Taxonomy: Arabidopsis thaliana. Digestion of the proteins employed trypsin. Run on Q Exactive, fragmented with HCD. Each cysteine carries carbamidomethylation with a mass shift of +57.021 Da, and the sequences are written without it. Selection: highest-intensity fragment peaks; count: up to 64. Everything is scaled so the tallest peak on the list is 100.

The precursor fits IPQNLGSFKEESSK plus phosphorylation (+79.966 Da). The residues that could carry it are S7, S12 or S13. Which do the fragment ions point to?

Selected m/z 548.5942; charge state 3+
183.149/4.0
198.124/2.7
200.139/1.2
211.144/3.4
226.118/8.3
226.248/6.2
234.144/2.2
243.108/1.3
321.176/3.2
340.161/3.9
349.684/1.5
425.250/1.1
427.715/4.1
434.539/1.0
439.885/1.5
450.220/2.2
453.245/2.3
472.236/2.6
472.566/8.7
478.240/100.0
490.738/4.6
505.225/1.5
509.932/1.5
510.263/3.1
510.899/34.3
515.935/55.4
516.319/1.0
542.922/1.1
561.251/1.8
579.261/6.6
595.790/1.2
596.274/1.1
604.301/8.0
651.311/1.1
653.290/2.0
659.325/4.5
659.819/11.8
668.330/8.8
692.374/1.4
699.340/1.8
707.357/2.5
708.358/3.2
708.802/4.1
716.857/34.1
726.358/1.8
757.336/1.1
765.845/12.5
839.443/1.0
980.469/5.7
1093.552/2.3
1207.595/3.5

IPQNLGS[Phospho]FKEESSK, with S7 as the site. The site that agrees with y_3 at 321.176, y_7++ at 427.715 and y_5 at 579.261 is S7 and not S12. Looking at y_3 at 321.176, y_7++ at 427.715 and y_5 at 579.261, the match is with S7, not with S13.

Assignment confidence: secure
Marked peaks:
183.15: a_2
198.12: internal PQ-CO
211.14: b_2
226.12: internal PQ
234.14: y_2
243.11: internal QN
321.18: y_3
340.16: internal PQN
425.25: a_4
427.72: y_7++
450.22: y_4
453.25: b_4
490.74: y_9-H3PO4++
510.26: internal PQNLG
510.90: y_13+++
515.94: precursor-H3PO4+++
542.92: precursor-NH3+++
561.25: y_5-H2O
579.26: y_5
604.30: y_11-H3PO4++
653.29: y_11++
668.33: y_12-H3PO4++
692.37: b_7-H3PO4
707.36: y_6
708.80: y_12-NH3++
716.86: y_13-H3PO4++
757.34: y_13-NH3++
765.85: y_13++
839.44: b_8-H3PO4
980.47: y_9-H3PO4
1093.55: y_10-H3PO4
1207.60: y_11-H3PO4